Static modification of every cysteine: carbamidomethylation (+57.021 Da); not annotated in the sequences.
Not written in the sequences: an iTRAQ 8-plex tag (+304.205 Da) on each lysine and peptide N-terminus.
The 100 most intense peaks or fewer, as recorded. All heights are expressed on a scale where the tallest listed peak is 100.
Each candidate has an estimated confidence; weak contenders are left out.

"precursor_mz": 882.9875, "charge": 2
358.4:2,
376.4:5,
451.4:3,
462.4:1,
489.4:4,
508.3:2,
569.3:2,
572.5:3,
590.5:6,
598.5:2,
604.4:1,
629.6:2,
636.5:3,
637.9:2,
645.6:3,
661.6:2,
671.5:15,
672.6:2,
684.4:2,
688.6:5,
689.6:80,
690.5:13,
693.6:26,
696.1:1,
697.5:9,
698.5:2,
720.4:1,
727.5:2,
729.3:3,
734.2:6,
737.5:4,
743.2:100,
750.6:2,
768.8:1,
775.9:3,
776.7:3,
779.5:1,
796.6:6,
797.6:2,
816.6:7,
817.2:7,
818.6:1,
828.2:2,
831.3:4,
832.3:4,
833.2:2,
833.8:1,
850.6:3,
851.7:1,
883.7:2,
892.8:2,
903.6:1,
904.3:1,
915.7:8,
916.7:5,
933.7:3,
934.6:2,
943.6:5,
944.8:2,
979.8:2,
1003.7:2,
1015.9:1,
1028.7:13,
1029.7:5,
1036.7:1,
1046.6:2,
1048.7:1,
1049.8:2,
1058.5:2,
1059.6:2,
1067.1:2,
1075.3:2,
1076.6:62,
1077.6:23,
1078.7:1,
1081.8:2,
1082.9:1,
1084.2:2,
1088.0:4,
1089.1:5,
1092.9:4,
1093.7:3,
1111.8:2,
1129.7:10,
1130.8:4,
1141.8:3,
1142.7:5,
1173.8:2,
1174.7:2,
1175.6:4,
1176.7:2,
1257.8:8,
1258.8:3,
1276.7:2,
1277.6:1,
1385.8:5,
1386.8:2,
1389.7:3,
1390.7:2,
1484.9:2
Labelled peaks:
508.3	y4
636.5	y5 +Q
737.5	y6 +T
850.6	y7 +L
1076.6	y9 +PE
1175.6	y10 +V
1276.7	y11 +T
1389.7	y12 +L
376.4	b1 +A
489.4	b2 +L
590.5	b3 +T
689.6	b4 +V
915.7	b6 +PE
1028.7	b7 +L
1129.7	b8 +T
1257.8	b9 +Q
1385.8	b10 +Q
572.5	b3-H2O
671.5	b4-H2O
672.6	b4-H2O iso1
690.5	b4 iso1
851.7	y7 iso1
916.7	b6 iso1
1029.7	b7 iso1
1077.6	y9 iso1
1130.8	b8 iso1
1176.7	y10 iso1
1277.6	y11 iso1
1386.8	b10 iso1
1390.7	y12 iso1
Suggested sequence: ALTVPELTQQVFD 0.99
Modifications: only the fixed ones; Molecular formula: C73[13C]7H129N18[15N]O25; Calculated mass: 1763.9612 Da; Precursor error: -0.4 ppm; Protein: Tubulin beta-5 chain (Tubb5, P69897); Location: 283-295; Precursor neutral mass: 1763.960 Da; Residues whose order the peaks leave open: P5-E6, V11-D13

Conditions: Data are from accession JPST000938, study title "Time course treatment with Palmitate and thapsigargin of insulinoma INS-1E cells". The sample was obtained from Rattus rattus. Sample details: material: INS-1E insulinoma cells; strain: INS-1E. Proteolytic enzyme: trypsin. How were the spectra acquired? On LTQ Orbitrap Velos, using CID. Fragments were measured at unit resolution, so match them within 0.5 m/z.